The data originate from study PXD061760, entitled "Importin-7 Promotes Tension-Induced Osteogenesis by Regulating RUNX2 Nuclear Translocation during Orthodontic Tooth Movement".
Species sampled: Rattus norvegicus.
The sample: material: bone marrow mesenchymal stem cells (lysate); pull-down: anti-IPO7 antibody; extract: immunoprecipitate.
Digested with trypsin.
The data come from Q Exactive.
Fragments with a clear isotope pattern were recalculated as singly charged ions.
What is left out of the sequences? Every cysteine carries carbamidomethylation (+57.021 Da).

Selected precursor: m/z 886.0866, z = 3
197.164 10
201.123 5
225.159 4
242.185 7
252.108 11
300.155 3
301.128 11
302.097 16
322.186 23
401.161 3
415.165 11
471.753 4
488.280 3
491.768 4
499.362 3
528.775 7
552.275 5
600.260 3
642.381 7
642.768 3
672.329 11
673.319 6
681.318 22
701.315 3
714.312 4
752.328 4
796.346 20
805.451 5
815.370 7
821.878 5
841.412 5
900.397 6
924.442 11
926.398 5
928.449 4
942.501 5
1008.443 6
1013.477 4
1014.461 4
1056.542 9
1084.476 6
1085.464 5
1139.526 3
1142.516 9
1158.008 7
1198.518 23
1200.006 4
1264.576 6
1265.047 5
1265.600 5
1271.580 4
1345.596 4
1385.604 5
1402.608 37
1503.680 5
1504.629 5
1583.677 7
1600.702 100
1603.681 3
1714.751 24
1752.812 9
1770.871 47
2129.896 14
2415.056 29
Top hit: KLTALDYHNPTGFNCKDETEFR
Chance of being right: 0.99
Modified residues: only the fixed ones
Chemical formula: C116H174N32O38S
Calculated mass: 2655.2388 Da
Intensity explained: 63%
Cleavages seen: 17 of 21
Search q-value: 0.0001
Order not shown by the fragments: T3-L5, T19-E20, F21-R22
Fragment assignments: 225.159 -> b2-NH3; 242.185 -> b2; 252.108 -> internal-HN; 300.155 -> internal-ALD; 301.128 -> internal-YH; 322.186 -> y2; 471.753 -> b8²⁺; 528.775 -> b9²⁺; 552.275 -> y4; 642.381 -> b6; 681.318 -> y5; 752.328 -> y12²⁺; 796.346 -> y6; 805.451 -> b7; 924.442 -> y7; 926.398 -> y15²⁺; 942.501 -> b8; 1056.542 -> b9; 1084.476 -> y8; 1198.518 -> y9; 1264.576 -> y21²⁺; 1345.596 -> y10; 1402.608 -> y11; 1583.677 -> y13-NH3; 1600.702 -> y13; 1714.751 -> y14; 2129.896 -> y17; 2415.056 -> y20